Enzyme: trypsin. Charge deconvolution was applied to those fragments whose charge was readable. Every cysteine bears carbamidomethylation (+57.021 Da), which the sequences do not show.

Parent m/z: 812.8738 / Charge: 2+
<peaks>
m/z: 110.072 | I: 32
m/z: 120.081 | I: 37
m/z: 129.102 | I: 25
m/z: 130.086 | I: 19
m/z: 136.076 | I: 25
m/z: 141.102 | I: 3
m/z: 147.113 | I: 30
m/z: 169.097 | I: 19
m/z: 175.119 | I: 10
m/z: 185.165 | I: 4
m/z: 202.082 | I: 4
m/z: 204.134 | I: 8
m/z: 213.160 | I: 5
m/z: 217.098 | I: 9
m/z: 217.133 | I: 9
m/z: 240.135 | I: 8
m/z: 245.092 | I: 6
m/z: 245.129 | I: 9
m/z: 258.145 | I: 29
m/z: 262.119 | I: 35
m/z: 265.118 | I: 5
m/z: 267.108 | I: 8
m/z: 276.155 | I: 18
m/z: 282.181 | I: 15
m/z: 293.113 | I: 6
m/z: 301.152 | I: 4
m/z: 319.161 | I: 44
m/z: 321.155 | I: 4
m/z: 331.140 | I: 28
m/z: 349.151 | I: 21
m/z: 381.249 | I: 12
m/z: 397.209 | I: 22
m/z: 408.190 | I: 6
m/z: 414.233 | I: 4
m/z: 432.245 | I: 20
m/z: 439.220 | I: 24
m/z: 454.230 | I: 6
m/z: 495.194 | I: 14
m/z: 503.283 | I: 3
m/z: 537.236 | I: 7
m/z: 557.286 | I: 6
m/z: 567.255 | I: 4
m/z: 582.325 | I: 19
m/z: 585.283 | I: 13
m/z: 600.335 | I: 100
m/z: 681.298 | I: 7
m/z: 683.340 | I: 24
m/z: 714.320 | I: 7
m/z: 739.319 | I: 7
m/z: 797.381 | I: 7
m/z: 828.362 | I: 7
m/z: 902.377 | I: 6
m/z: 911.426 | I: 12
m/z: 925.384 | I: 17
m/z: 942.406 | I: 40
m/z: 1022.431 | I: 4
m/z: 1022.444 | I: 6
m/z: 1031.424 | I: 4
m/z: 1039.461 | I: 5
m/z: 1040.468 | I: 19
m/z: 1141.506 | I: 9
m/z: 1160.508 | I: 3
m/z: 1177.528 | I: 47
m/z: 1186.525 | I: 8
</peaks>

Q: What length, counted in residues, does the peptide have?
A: The peptide has 13 residues.

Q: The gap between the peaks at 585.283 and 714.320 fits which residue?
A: The gap is 129.037, which matches glutamate (E), residue mass 129.043.

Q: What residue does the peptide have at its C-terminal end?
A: Lysine, K.

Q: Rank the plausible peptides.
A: FNSVHENNPFYEK (99%)

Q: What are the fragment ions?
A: y1 = 147.11; y2 = 276.16; y3 = 439.22; y5 = 683.34; y6 = 797.38; y7 = 911.43; y8 = 1040.47; y9 = 1177.53; b2 = 262.12; b3 = 349.15; b5 = 585.28; b6 = 714.32; b7 = 828.36; b8 = 942.41; b9 = 1039.46; b10 = 1186.53; y1-H2O = 129.10; y1-NH3 = 130.09; y2-H2O = 258.15; y9-NH3 = 1160.51; b2-NH3 = 245.09; b3-H2O = 331.14; b8-NH3 = 925.38; b9-NH3 = 1022.43; a3 = 321.16; a5 = 557.29; internal NS = 202.08; internal PF-CO = 217.13; internal PF = 245.13; internal YE-CO = 265.12; internal HE = 267.11; internal YE = 293.11; internal NSV = 301.15; internal PFY = 408.19; internal HENN = 495.19; internal PFYE = 537.24; immonium H = 110.07; immonium F = 120.08; immonium Y = 136.08

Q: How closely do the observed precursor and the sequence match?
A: Using the theoretical m/z of 812.8732, one obtains an error of +0.8 ppm.

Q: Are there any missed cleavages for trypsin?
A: No.

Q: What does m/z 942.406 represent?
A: That peak, m/z 942.406, is b8: the first 8 residues (FNSVHENN), charge 1+.

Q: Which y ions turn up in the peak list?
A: y1, y2, y3, y5, y6, y7, y8 and y9.